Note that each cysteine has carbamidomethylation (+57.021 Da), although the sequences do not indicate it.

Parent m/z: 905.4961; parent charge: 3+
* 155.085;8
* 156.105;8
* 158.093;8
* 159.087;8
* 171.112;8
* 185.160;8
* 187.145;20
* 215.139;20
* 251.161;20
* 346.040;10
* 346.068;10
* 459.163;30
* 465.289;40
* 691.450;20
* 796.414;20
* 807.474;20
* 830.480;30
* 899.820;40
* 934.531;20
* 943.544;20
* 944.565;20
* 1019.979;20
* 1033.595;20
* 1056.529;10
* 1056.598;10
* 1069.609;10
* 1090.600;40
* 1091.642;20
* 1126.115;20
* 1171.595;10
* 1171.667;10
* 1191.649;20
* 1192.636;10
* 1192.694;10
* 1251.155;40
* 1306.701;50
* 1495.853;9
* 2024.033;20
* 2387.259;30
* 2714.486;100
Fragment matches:
187.15,y3^2 +LLK
2024.03,y18
2387.26,y21 +HLI
215.14,b2 +TI
465.29,b4 +IH
691.45,b6 +LI
934.53,b8 +NE
1033.60,b9 +V
1171.60,b21^2
899.82,prec-NH3^3
2714.49,prec
Proposed peptide: TIIHLINEVASVVNHDTEIENLLK 0.90
Calculated mass: 2713.4650 Da; Precursor error: +0.5 ppm; Matched intensity: 40%; Bond coverage: 7 of 23; Neutral mass: 2713.466 Da

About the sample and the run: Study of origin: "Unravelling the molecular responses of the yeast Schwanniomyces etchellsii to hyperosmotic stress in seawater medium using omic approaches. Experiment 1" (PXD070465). Sample details: organism: Schwanniomyces etchellsii; strain: CECT 11406; material: yeast cells. The digest was prepared with trypsin. MS/MS acquired on TripleTOF 6600+.